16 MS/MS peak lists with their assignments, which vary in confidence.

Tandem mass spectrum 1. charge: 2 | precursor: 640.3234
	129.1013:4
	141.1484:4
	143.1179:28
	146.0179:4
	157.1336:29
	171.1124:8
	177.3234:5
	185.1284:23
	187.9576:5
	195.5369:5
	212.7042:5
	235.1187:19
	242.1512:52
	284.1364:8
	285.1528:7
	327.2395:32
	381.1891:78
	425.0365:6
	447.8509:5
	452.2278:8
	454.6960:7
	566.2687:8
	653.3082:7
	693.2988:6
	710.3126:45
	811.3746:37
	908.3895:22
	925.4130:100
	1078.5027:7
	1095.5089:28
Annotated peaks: internal-LG-CO (143.12) | a(2) (157.13) | internal-LG (171.11) | b(2) (185.13) | internal-PH (235.12) | b(3) (242.15) | y(2) (284.14) | y(3) (381.19) | y(4) (452.23) | y(9)-NH3²⁺ (454.70) | y(5) (566.27) | y(6) (653.31) | y(7)-NH3 (693.30) | y(7) (710.31) | y(8) (811.37) | y(9)-NH3 (908.39) | y(9) (925.41) | y(11)-NH3 (1078.50) | y(11) (1095.51)
Peptide call: ALGINTGSNAPHQ (confidence 0.99)
Modified residues: none; Molecular formula: C53H86N18O19; Precursor error: +0.5 ppm; Explained intensity: 86%; Peptide ends: one end was not made by the enzyme

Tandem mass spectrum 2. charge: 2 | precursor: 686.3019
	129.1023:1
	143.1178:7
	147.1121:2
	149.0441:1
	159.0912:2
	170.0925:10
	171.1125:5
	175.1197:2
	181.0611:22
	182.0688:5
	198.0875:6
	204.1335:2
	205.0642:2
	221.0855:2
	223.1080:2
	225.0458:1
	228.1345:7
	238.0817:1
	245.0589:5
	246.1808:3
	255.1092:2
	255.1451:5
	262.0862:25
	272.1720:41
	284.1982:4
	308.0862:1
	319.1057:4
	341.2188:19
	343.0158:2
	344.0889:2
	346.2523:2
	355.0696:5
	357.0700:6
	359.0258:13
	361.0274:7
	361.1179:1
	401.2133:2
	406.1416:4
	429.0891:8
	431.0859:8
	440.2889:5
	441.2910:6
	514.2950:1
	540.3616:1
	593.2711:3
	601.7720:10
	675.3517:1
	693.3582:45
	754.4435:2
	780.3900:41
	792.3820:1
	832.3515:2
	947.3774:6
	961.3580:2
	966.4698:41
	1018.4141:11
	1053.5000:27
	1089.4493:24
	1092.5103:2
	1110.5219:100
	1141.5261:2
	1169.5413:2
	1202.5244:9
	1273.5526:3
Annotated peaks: none
Peptide call: not identified

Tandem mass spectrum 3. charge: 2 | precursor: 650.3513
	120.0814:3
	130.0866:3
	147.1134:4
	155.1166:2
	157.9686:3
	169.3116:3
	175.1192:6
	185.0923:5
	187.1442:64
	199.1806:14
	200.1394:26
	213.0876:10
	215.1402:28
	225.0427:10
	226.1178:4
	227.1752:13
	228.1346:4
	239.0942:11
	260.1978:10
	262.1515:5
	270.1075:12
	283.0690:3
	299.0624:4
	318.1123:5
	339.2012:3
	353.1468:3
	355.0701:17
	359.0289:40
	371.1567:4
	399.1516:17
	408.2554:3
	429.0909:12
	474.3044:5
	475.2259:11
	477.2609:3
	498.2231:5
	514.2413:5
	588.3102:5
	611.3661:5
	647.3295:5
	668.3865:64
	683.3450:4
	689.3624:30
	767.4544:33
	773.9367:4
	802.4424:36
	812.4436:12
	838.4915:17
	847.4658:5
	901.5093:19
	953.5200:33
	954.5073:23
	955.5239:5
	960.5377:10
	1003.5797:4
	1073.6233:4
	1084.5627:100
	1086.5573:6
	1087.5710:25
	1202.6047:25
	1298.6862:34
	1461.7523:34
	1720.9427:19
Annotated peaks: y(1) (175.12) | a(2) (187.14) | b(2) (215.14) | internal-AVG (228.13) | y(2) (262.15) | internal-MDA (318.11) | y(4) (474.30) | y(9)²⁺ (477.26) | y(5) (611.37) | y(6) (668.39) | y(7) (767.45) | y(8) (838.49) | y(9) (953.52) | y(10) (1084.56) | precursor (1298.69)
Peptide call: TLMDAVGHLVSR selected as M+1 (confidence 0.99)
Modified residues: none; Molecular formula: C55H95N17O17S; Explained intensity: 43%

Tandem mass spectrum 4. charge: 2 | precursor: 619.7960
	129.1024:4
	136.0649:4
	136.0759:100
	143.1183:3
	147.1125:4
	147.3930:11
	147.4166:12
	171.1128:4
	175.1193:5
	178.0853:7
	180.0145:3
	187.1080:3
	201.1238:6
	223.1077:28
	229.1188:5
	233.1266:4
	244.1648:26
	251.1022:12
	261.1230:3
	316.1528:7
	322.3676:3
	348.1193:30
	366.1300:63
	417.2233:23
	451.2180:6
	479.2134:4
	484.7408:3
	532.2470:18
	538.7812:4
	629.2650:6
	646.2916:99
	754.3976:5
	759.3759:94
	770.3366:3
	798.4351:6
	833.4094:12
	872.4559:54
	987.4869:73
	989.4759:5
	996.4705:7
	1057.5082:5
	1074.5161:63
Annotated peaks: imm Y (136.08) | y(1) (175.12) | internal-DL-CO (201.12) | a(2) (223.11) | internal-DL (229.12) | b(2) (251.10) | internal-SDL (316.15) | b(3)-H2O (348.12) | b(3) (366.13) | y(3) (417.22) | a(4) (451.22) | b(4) (479.21) | y(4) (532.25) | y(5)-NH3 (629.27) | y(5) (646.29) | y(6) (759.38) | y(7) (872.46) | y(8) (987.49) | y(9) (1074.52)
Peptide call: YSDLLNDNQR selected as M+1 (confidence 0.99)
Modified residues: none; Molecular formula: C51H80N16O20; Explained intensity: 83%

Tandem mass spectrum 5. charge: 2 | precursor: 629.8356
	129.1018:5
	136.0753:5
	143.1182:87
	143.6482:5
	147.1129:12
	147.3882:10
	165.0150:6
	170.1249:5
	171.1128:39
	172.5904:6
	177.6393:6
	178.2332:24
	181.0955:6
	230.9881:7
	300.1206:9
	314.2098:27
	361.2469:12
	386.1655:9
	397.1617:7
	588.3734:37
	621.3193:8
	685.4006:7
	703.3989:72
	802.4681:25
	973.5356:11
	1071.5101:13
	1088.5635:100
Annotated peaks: y(1)-H2O (129.10) | a(2) (143.12) | y(1) (147.11) | b(2) (171.11) | y(3) (361.25) | internal-VDGN (386.17) | y(5) (588.37) | precursor-NH3²⁺ (621.32) | y(6) (703.40) | y(7) (802.47) | y(9) (973.54) | y(10) (1088.56)
Peptide call: AVDGNVN(deam)NITIK (confidence 0.90); else AVDGNVNN(deam)ITIK (confidence 0.10)
Same sequence; the site is what is uncertain.
Modified residues: deamidation on N7; Molecular formula: C53H91N15O20; Precursor error: +0.1 ppm; Explained intensity: 75%

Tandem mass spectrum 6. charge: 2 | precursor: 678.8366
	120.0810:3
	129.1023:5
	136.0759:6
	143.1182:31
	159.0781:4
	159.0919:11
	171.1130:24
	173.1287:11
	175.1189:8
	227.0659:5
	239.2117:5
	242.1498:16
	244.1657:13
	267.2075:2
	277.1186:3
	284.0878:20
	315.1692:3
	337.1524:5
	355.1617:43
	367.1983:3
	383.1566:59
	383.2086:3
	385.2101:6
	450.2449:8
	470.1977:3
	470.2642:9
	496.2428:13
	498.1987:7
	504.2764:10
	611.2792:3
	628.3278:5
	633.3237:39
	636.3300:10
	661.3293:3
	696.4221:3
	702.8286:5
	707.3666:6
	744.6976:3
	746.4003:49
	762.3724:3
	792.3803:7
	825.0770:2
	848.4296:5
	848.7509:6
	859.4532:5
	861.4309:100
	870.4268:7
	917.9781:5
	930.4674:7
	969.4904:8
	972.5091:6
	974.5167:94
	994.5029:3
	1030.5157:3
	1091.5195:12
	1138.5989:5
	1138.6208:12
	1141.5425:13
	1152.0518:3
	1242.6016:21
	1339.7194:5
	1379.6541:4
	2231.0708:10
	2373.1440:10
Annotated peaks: y(1) (175.12) | b(2) (227.07) | b(3) (284.09) | a(4) (355.16) | internal-N(-nh3)GVL (367.20) | b(4) (383.16) | internal-GVLD (385.21) | b(5) (496.24) | y(4) (504.28) | y(5) (633.32) | y(6) (746.40) | y(7) (861.43) | y(8) (974.52)
Peptide call: EN(-nh3)GVLDIEETVR (confidence 0.70); else another sequence or form (confidence 0.30)

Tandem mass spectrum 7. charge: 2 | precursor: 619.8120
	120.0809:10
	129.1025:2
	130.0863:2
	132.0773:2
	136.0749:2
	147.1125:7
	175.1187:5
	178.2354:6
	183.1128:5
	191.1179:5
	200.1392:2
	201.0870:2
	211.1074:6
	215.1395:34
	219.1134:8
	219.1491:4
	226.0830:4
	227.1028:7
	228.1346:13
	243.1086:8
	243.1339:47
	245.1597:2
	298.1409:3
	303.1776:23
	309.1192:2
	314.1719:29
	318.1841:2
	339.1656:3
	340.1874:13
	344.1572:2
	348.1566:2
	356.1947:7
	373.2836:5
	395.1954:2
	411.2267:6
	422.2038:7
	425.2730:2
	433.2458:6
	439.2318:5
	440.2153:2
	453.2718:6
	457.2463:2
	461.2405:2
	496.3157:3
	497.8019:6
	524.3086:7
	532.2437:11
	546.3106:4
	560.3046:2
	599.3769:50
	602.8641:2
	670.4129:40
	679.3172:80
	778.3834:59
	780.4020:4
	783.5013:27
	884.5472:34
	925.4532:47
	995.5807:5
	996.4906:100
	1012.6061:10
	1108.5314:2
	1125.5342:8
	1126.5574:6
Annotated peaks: imm F (120.08) | y(1) (175.12) | internal-AF-CO (191.12) | internal-EA (201.09) | a(2) (215.14) | internal-AF (219.11) | b(2) (243.13) | y(3) (303.18) | b(3) (314.17) | internal-AFV (318.18) | internal-EAF (348.16) | a(4) (433.25) | b(4) (461.24) | y(5) (532.24) | b(5) (560.30) | y(6) (679.32) | y(7) (778.38) | y(8) (925.45) | y(9) (996.49) | y(10) (1125.53)
Peptide call: LEAFVFNN(deam)GAR (confidence 0.95); else LEAFVFN(deam)NGAR (confidence 0.05)
Same sequence; the site is what is uncertain.
Modified residues: deamidation on N8; Molecular formula: C56H83N15O17; Precursor error: +0.3 ppm; Explained intensity: 59%

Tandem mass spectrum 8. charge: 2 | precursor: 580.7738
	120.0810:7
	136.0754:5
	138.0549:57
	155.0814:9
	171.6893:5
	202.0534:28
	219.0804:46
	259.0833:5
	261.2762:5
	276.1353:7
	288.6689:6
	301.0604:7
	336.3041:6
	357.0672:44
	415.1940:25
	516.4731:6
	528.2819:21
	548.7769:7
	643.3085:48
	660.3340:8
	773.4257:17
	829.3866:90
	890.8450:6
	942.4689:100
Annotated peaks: b(2)-CH4SO (155.08) | b(2) (219.08) | y(4) (415.19) | y(5) (528.28) | precursor-CH4SO²⁺ (548.78) | y(6) (643.31) | y(7) (829.39) | y(8) (942.47)
Peptide call: AM(ox)LWDLND(-h2o)GK (confidence 0.85); else another sequence or form (confidence 0.15)
Modified residues: oxidation on M2 and dehydration on D8; Molecular formula: C51H77N13O16S; Precursor error: -0.1 ppm; Explained intensity: 61%

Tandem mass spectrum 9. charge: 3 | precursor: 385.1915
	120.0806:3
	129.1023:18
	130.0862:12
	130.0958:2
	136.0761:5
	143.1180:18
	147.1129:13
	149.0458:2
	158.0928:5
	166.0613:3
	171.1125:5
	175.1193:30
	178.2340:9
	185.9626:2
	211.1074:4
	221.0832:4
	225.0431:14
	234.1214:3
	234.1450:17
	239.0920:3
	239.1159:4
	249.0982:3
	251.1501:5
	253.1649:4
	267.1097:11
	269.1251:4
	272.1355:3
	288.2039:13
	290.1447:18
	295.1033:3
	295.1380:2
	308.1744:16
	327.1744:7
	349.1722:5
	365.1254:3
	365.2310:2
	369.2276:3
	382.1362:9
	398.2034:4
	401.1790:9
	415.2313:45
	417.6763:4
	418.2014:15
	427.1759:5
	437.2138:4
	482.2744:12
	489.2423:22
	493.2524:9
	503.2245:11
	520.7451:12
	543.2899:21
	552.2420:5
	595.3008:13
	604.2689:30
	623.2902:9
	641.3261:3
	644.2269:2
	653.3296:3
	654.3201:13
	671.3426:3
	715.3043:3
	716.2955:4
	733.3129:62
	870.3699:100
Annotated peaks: a(2) (143.12) | y(1)-NH3 (158.09) | b(2) (171.11) | y(1) (175.12) | internal-HE-CO (239.12) | internal-HE-H2O (249.10) | internal-IH (251.15) | internal-HE (267.11) | y(2)-H2O (272.14) | y(2) (290.14) | internal-GIH (308.17) | internal-HED (382.14) | y(3)-NH3 (401.18) | y(3) (418.20) | y(7)-NH3²⁺ (427.18) | internal-GIHE (437.21) | y(4) (489.24) | y(9)²⁺ (520.75) | y(5) (604.27) | y(6)-H2O (715.30) | y(6) (733.31) | y(7) (870.37)
Peptide call: LGIHEDAQN(deam)R (confidence 0.98)
Modified residues: deamidation on N9; Molecular formula: C47H76N16O18; Precursor error: +0.3 ppm; Explained intensity: 55%

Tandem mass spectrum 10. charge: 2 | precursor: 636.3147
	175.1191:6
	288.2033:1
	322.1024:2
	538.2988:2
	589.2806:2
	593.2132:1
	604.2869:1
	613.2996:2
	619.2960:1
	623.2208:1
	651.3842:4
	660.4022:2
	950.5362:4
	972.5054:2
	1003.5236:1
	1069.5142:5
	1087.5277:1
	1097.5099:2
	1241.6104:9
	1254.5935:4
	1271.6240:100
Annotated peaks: y(1) (175.12) | y(2) (288.20) | b(3) (322.10) | y(4) (538.30) | y(5) (651.38) | y(8) (950.54) | y(9)-H2O (1069.51) | y(9) (1087.53) | b(10) (1097.51) | precursor (1271.62)
Peptide call: SPDGLEISYIR with a sodium ion in place of a proton (+21.982 Da); the site is not settled (confidence 0.90)

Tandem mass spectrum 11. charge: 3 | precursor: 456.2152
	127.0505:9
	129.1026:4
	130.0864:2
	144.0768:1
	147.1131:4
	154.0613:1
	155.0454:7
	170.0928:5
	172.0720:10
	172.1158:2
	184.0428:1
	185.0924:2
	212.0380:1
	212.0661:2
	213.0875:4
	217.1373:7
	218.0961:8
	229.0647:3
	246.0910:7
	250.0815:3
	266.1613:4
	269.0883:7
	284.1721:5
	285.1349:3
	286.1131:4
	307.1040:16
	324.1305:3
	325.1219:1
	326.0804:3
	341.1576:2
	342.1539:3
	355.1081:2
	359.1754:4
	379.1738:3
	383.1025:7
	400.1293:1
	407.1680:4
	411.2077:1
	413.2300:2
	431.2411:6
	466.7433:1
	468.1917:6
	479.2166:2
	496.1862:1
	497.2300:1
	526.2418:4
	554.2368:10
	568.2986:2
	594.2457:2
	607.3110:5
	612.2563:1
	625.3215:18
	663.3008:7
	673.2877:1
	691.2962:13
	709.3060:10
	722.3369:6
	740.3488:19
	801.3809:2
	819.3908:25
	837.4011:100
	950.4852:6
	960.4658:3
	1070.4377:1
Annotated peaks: y(1)-H2O (129.10) | y(1)-NH3 (130.09) | a(2) (144.08) | y(1) (147.11) | b(2)-H2O (154.06) | b(2)-NH3 (155.05) | b(2) (172.07) | internal-PN(deam)-CO (185.09) | internal-PN(deam) (213.09) | internal-NM-CO (218.10) | internal-NM (246.09) | y(2)-H2O (266.16) | b(3)-NH3 (269.09) | y(2) (284.17) | internal-HF (285.13) | b(3) (286.11) | internal-GHF (342.15) | internal-NMI (359.18) | b(4)-NH3 (400.13) | internal-PN(deam)GH (407.17) | y(3)-H2O (413.23) | y(3) (431.24) | internal-GHFH (479.22) | internal-PN(deam)GHF (554.24) | y(4) (568.30) | y(5) (625.32) | internal-PN(deam)GHFH (691.30) | y(6) (740.35) | y(7) (837.40) | y(8) (950.49)
Peptide call: GNNMIPN(deam)GHFHK (confidence 0.99)
Modified residues: deamidation on N7; Molecular formula: C59H87N19O17S; Precursor error: -0.8 ppm; Explained intensity: 64%

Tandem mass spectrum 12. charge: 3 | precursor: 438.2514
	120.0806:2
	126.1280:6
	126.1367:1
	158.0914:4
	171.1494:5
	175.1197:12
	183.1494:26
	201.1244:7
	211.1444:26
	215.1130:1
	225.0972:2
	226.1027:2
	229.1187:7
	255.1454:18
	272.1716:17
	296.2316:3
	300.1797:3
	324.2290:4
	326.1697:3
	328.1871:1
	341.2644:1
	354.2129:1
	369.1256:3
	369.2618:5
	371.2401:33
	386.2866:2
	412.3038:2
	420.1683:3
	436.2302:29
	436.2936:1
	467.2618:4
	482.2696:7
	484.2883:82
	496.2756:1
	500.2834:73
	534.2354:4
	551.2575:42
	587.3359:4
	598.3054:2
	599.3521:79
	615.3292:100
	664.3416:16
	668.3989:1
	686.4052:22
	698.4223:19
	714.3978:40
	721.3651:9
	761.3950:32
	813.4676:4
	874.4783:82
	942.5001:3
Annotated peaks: y(1)-NH3 (158.09) | y(1) (175.12) | internal-VE-CO (201.12) | internal-VE (229.12) | y(2)-NH3 (255.15) | y(2) (272.17) | y(5)²⁺ (300.18) | internal-EVP (326.17) | internal-LVN(deam) (328.19) | a(3) (341.26) | y(3)-NH3 (354.21) | b(3) (369.26) | y(3) (371.24) | b(4)-NH3 (467.26) | y(4)-H2O (482.27) | b(4) (484.29) | y(4) (500.28) | a(5) (587.34) | b(5)-NH3 (598.31) | y(5) (599.35) | b(5) (615.33) | a(6) (686.41) | y(6) (698.42) | b(6) (714.40) | b(7) (813.47)
Peptide call: RLVN(deam)MVVEVPR (confidence 0.99)
Modified residues: deamidation on N4; Molecular formula: C57H101N17O16S; Precursor error: -0.7 ppm; Explained intensity: 64%

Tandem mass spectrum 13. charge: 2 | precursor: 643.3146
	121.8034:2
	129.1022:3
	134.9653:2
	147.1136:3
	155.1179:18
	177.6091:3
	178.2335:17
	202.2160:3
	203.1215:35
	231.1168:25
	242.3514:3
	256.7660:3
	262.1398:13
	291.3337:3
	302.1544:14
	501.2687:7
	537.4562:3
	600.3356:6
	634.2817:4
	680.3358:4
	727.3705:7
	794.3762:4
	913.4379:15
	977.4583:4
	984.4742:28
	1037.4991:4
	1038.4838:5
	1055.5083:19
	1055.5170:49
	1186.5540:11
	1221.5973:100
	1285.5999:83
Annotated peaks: y(1)-H2O (129.10) | y(1) (147.11) | a(2) (203.12) | b(2) (231.12) | y(2) (262.14) | b(3) (302.15) | y(6) (727.37) | y(8) (913.44) | y(9) (984.47) | y(10)-H2O (1037.50) | y(10)-NH3 (1038.48) | y(10) (1055.51) | y(11) (1186.55)
Peptide call: VMAAGEHTINN(deam)K (confidence 0.95)
Modified residues: deamidation on N11; Molecular formula: C53H88N16O19S; Precursor error: +1.1 ppm; Explained intensity: 36%

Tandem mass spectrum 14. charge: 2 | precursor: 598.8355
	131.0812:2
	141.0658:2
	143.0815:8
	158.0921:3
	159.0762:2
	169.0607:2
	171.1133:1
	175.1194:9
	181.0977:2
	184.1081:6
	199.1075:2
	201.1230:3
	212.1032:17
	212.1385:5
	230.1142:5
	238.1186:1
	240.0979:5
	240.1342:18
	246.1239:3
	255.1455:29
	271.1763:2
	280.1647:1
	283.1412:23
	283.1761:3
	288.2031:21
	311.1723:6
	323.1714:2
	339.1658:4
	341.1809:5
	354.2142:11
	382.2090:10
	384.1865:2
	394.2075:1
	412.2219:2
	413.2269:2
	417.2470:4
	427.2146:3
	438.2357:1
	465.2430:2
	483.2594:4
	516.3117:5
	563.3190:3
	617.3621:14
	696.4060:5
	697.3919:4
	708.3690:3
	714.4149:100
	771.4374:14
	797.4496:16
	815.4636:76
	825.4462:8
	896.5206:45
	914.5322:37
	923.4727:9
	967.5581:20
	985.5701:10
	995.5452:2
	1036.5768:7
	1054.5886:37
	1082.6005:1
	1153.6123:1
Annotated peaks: internal-AS(-h2o) (141.07) | b(2) (143.08) | y(1)-NH3 (158.09) | internal-AV (171.11) | y(1) (175.12) | internal-TP-H2O (181.10) | a(3) (184.11) | internal-TP (199.11) | internal-VT (201.12) | b(3) (212.10) | internal-S(-h2o)AV (240.13) | a(4) (255.15) | y(2)-NH3 (271.18) | b(4) (283.14) | y(2) (288.20) | internal-AS(-h2o)AV (311.17) | internal-S(-h2o)AVT (341.18) | a(5) (354.21) | b(5) (382.21) | y(3) (417.25) | b(6)-H2O (465.24) | b(6) (483.26) | y(4) (516.31) | y(11)²⁺ (563.32) | y(5) (617.36) | y(6)-H2O (696.41) | y(6)-NH3 (697.39) | y(6) (714.41) | y(7)-H2O (797.45) | y(7) (815.46) | y(8)-H2O (896.52) | y(8) (914.53) | y(9)-H2O (967.56) | y(9) (985.57) | y(10)-H2O (1036.58) | y(10) (1054.59)
Peptide call: AAS(-h2o)AVTPTVELR (confidence 0.20); else AASAVT(-h2o)PTVELR (confidence 0.15); else another sequence or form (confidence 0.65)
Same sequence; the site is what is uncertain.

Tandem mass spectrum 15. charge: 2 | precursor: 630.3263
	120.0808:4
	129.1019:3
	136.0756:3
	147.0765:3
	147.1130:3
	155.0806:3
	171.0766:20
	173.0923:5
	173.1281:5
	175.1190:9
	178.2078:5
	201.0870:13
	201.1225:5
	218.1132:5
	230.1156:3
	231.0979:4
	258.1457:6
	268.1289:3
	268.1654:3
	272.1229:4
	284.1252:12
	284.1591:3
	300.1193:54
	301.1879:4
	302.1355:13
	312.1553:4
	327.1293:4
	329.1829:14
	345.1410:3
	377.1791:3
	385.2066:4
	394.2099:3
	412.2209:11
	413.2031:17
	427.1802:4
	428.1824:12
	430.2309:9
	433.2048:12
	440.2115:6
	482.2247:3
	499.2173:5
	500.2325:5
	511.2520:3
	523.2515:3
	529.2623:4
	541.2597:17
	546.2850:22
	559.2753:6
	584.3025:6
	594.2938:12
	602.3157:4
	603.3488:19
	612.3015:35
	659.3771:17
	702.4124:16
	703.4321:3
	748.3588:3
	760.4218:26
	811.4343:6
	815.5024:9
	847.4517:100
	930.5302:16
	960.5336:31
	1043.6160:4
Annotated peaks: b(2) (171.08) | internal-AE-CO (173.09) | internal-IS-CO (173.13) | y(1) (175.12) | internal-AE (201.09) | internal-IS (201.12) | a(3) (272.12) | b(3) (300.12) | a(4) (385.21) | b(4) (413.20) | y(3) (433.20) | b(5)-H2O (482.22) | b(5) (500.23) | y(4)-NH3 (529.26) | y(4) (546.29) | y(5) (659.38) | y(6) (760.42) | y(7) (847.45) | y(8) (960.53)
Peptide call: (fo)-AAEISTILEER (confidence 0.90)
Modified residues: formylation on the N-terminus; Molecular formula: C53H90N14O21; Precursor error: -1.9 ppm; Explained intensity: 53%

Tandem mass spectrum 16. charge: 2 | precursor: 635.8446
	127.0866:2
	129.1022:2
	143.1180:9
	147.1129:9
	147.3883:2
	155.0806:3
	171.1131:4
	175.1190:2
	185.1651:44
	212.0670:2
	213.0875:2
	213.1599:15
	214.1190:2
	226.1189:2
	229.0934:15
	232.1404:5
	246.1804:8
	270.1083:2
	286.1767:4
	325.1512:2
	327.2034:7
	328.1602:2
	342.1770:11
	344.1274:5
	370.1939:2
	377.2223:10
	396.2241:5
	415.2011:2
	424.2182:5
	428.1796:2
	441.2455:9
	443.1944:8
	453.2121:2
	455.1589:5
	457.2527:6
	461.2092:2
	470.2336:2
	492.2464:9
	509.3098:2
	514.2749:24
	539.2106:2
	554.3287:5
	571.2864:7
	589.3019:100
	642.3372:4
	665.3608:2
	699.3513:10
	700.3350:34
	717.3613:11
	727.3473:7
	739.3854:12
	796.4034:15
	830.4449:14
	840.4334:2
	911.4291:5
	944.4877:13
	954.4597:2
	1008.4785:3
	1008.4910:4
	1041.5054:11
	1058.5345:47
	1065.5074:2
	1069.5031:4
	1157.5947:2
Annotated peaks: y(1)-H2O (129.10) | y(1) (147.11) | a(2) (185.17) | internal-PN(deam) (213.09) | b(2) (213.16) | internal-VN (214.12) | internal-QP (226.12) | internal-NN (229.09) | y(2) (246.18) | b(3) (327.20) | internal-VNN (328.16) | internal-NNI (342.18) | internal-PN(deam)M (344.13) | y(3) (377.22) | b(4)-NH3 (424.22) | b(4) (441.25) | internal-PN(deam)MV (443.19) | internal-NNIQ (470.23) | y(4) (492.25) | b(5) (554.33) | y(5) (589.30) | b(6)-NH3 (665.36) | y(6)-NH3 (700.34) | y(6) (717.36) | y(7) (830.44) | y(8) (944.49) | b(9)-NH3 (1008.48) | y(9)-NH3 (1041.51) | y(9) (1058.53) | y(10) (1157.59)
Peptide call: LVNNIQPN(deam)MVK (confidence 0.99)
Modified residues: deamidation on N8; Molecular formula: C55H95N15O17S; Precursor error: -0.4 ppm; Explained intensity: 71%

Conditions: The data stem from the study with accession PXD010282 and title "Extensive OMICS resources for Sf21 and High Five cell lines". Species listed for the study: Spodoptera frugiperda and Trichoplusia ni. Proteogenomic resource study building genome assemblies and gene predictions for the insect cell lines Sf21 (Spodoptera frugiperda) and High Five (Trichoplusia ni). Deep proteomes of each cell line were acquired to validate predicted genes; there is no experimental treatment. The sample was digested using trypsin. The software merged each recognised isotope cluster into one peak at charge 1.